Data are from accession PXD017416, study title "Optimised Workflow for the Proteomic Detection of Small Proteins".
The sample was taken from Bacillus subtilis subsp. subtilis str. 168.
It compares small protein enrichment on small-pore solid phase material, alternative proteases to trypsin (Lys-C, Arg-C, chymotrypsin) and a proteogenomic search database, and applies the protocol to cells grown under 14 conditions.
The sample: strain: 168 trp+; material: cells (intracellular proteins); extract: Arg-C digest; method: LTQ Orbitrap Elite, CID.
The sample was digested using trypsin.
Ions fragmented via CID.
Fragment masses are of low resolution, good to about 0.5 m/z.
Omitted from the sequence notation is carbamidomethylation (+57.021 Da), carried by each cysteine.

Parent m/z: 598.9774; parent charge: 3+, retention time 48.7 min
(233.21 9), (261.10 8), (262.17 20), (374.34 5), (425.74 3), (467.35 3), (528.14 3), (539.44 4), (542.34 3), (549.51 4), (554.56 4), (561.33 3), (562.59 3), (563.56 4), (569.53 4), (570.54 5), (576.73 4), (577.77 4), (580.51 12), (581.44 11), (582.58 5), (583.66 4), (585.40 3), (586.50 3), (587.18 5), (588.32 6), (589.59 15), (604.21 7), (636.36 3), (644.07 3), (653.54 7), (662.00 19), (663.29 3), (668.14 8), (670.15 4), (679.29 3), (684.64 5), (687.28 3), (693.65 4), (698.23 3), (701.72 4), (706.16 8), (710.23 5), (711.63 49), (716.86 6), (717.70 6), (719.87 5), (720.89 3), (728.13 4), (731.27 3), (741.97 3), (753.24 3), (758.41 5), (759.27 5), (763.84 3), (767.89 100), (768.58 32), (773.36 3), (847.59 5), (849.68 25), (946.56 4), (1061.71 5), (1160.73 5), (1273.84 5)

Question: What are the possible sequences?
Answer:
#1 PYIVDVYAREVLDSR, confident, 99%

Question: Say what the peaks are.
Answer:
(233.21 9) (a2), (261.10 8) (b2), (262.17 20) (y2), (374.34 5) (b3), (425.74 3) (b7^2), (467.35 3) (?), (528.14 3) (?), (539.44 4) (b9^2), (542.34 3) (?), (549.51 4) (?), (554.56 4) (?), (561.33 3) (?), (562.59 3) (?), (563.56 4) (?), (569.53 4) (?), (570.54 5) (?), (576.73 4) (?), (577.77 4) (?), (580.51 12) (?), (581.44 11) (?), (582.58 5) (?), (583.66 4) (?), (585.40 3) (?), (586.50 3) (?), (587.18 5) (?), (588.32 6) (b5), (589.59 15) (?), (604.21 7) (?), (636.36 3) (?), (644.07 3) (?), (653.54 7) (?), (662.00 19) (y11^2), (663.29 3) (?), (668.14 8) (?), (670.15 4) (?), (679.29 3) (?), (684.64 5) (?), (687.28 3) (?), (693.65 4) (?), (698.23 3) (?), (701.72 4) (?), (706.16 8) (?), (710.23 5) (?), (711.63 49) (y12^2), (716.86 6) (?), (717.70 6) (?), (719.87 5) (?), (720.89 3) (?), (728.13 4) (?), (731.27 3) (?), (741.97 3) (?), (753.24 3) (?), (758.41 5) (?), (759.27 5) (?), (763.84 3) (?), (767.89 100) (y13^2 or b13^2), (768.58 32) (?), (773.36 3) (?), (847.59 5) (?), (849.68 25) (y14^2), (946.56 4) (?), (1061.71 5) (?), (1160.73 5) (?), (1273.84 5) (?)

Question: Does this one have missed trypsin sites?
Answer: 1 (after R9).

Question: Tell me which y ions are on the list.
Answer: y2, y11, y12 and y14.

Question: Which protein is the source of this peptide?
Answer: Enolase (eno, P37869), residues 2 to 16.

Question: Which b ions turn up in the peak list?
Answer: b2, b3, b5, b7 and b9.